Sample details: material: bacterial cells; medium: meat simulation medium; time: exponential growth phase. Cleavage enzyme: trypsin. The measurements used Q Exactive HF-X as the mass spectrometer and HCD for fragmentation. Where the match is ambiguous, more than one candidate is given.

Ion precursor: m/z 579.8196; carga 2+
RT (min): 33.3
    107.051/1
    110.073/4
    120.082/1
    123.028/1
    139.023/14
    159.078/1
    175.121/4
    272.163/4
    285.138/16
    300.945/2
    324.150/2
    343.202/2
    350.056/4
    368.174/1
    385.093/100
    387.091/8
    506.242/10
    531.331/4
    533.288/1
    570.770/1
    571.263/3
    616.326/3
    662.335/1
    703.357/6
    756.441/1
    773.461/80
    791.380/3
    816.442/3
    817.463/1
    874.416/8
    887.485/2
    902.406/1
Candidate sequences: {"SALALSGGQAQR": "90%"}
Modified residues: none
Molecular formula: C47H83N17O17
Precursor error: +8.1 ppm
Intensity explained: 9%
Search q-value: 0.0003
Observed mass: 1157.625 Da
Assignments: 159.078 is b2, 175.121 is y1, 272.163 is b3, 343.202 is b4, 616.326 is y6, 703.357 is y7, 816.442 is y8, 887.485 is y9